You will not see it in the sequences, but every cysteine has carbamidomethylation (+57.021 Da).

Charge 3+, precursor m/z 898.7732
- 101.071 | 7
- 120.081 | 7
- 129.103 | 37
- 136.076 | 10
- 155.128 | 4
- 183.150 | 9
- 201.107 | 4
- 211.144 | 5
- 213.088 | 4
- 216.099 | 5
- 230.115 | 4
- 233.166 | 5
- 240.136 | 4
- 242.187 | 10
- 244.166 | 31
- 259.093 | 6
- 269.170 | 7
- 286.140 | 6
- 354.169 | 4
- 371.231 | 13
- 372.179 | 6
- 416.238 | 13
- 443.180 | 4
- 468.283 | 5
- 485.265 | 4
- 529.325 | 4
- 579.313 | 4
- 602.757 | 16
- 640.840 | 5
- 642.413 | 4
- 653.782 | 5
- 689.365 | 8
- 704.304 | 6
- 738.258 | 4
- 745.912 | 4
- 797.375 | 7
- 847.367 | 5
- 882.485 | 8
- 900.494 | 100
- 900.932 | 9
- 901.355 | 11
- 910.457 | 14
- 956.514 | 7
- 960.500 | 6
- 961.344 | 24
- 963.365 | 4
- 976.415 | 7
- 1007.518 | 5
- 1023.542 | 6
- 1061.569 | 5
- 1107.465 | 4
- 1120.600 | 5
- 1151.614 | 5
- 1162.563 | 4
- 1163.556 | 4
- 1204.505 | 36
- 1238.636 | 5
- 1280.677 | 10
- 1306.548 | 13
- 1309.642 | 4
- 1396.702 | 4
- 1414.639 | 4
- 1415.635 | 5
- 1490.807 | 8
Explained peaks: 244.166 y2+, 847.367 y7+, 976.415 y8+, 1107.465 y9+, 1204.505 y10+, 602.757 y10++, 1414.639 y12+, 1162.563 y20++, 242.187 b2+, 371.231 b3+, 468.283 b4+, 1151.614 b10+, 1280.677 b11+, 640.840 b11++, 689.365 b12++, 1490.807 b13+, 745.912 b13++, 129.103 y1-H2O+, 443.180 int(EPSE), 1415.635 y12+ iso1
ID: IKEPIKEPSEEPLPMETEEEDPK
Match confidence: confident
Molecular formula: C117H188N26O44S; Mass error: -0.6 ppm; Intensity explained: 37%; Backbone bonds with an ion: 11 of 22; From protein: Transcription elongation regulator 1 (TCERG1, O14776); Location: 473-495; Taxon: Homo sapiens; Precursor neutral mass: 2693.298 Da; Stretches of unproven order: I1-K2, I5-E10, T17-D21, P22-K23

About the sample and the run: The sample was prepared from Homo sapiens. Sample conditions: material: cultured cells; method: SILAC triplex (light, medium, heavy), Q Exactive HCD DDA; mixed cell types: embryonic stem cells, embryonic stem cell-derived MSC, bone marrow-derived MSC; extract: nuclear protein fraction; fraction: 1. Peptides were produced with trypsin as the protease. Fragmentation mode: HCD.